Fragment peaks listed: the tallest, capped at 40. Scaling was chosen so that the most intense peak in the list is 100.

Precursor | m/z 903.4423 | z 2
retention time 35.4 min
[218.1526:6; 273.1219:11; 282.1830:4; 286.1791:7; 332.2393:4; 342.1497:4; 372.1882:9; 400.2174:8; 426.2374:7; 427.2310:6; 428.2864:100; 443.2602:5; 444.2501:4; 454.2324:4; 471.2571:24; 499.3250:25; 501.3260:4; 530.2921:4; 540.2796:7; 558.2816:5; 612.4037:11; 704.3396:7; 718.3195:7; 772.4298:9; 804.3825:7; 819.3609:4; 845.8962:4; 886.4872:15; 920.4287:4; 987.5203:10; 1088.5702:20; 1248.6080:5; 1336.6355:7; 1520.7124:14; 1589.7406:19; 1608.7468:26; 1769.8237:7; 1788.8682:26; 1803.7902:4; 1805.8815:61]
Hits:
- VVSNASC[Carbamidomethyl]TTNC[Carbamidomethyl]LAPIAK [about even]
- VVSNASC[Carbamidomethyl]TTNC[Carbamidomethyl]LAPLAK [about even]
Mass alone cannot separate the I and L versions.
Neutral mass: 1804.870 Da
Annotation, taking the likeliest candidate: y2+ at 218.1526; int SNA at 273.1219; int LAP at 282.1830; b3+ at 286.1791; int VSNA at 372.1882; b4+ at 400.2174; y4+ at 428.2864; a5+ at 443.2602; b5-NH3+ at 454.2324; b5+ at 471.2571; y5+ at 499.3250; a6+ at 530.2921; b6-H2O+ at 540.2796; b6+ at 558.2816; y6+ at 612.4037; b7+ at 718.3195; y7+ at 772.4298; y15++ at 804.3825; b8+ at 819.3609; y8+ at 886.4872; b9+ at 920.4287; y9+ at 987.5203; y10+ at 1088.5702; y11+ at 1248.6080; y14+ at 1520.7124; y15-H2O+ at 1589.7406; prec+ at 1805.8815

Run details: Digestion enzyme: trypsin. The mass spectrometer was timsTOF Pro.